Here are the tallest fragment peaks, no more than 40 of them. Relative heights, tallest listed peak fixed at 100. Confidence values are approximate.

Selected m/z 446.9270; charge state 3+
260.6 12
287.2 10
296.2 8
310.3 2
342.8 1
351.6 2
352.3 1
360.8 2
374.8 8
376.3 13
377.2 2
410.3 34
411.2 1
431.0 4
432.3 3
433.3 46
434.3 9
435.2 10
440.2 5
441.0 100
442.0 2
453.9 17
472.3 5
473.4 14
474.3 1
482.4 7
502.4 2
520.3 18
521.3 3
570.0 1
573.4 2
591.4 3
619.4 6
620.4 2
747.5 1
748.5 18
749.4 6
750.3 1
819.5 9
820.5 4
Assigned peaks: 260.6 [y3^2], 296.2 [b2], 310.3 [y4^2], 376.3 [y1], 377.2 [y1 isotope], 410.3 [b7^2], 433.3 [y2], 434.3 [y2 isotope], 441.0 [p-H2O^3], 453.9 [b8^2], 473.4 [b9-H2O^2], 482.4 [b9^2], 502.4 [y3-H2O], 520.3 [y3], 521.3 [y3 isotope], 619.4 [y4], 620.4 [y4 isotope], 819.5 [b7], 820.5 [b7 isotope]
Top hit: [+42.0106]-RPQQAPVSGK[+229.1629]
ID confidence: moderate
Not ruled out: [+229.1629]-ELFEQSK[+229.1629] (very weak)

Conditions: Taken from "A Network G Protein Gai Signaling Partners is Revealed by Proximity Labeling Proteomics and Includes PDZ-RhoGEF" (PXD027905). Organism(s): Homo sapiens. The study used BioID2 proximity labeling in intact cells to find proteins that selectively interact with the GTP-bound (active) form of Gαi1. Biotinylated proteins from cells expressing BioID2-tagged Gαi1 constructs, including a constitutively active mutant, were compared by TMT 10-plex quantitative proteomics. All conditions are multiplexed in one pooled, fractionated sample. Proteolytic enzyme: trypsin. For these measurements the instrument was Orbitrap Fusion and fragmentation was done by CID. The fragment scans are low resolution (about ±0.5 m/z).